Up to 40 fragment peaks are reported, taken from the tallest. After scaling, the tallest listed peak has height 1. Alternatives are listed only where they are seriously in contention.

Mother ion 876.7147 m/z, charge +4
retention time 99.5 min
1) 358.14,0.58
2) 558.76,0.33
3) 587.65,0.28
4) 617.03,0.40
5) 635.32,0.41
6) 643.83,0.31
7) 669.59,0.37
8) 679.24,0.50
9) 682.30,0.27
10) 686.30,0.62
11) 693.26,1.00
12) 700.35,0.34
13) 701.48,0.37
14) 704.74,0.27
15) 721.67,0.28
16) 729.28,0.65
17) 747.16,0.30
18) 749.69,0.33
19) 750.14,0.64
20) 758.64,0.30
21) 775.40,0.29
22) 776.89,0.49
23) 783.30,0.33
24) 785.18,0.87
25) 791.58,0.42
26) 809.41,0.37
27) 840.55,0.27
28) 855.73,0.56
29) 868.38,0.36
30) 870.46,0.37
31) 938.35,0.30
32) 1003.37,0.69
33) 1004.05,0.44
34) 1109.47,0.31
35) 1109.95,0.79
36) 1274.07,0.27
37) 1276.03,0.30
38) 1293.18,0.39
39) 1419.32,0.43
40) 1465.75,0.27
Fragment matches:
358.14: y(4)
704.74: y(14)++
840.55: y(17)++
1003.37: y(20)++
669.59: y(20)+++
1109.95: y(22)++
729.28: b(6)
558.76: b(10)++
587.65: b(11)++
643.83: b(12)++
750.14: b(14)++
Interpretation: RLDNETKTASGIVIPDNAAEKPDQGEVLAIGPGK
Est. probability: 0.90
Bonds covered: 8 of 33; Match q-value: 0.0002; Protein: Co-chaperonin GroES (groES, Q0KDR8); Organism: Cupriavidus necator; Measured neutral mass: 3502.830 Da; Residues the ladder does not order: R1-T6, K7-S10, V13-I14, P15-N17, A18-E20, K21-I30, G31-K34

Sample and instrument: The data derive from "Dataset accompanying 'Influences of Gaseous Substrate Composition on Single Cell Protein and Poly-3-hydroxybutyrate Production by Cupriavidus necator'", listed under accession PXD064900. Species of origin: Cupriavidus necator H16. The sample: strain: H16 (ATCC 17699); material: cell pellet; medium: defined minimal medium DSM 55 modified. Proteins were digested with trypsin. The measurements were made on Orbitrap Fusion Lumos. Fragment tolerance: 0.5 m/z.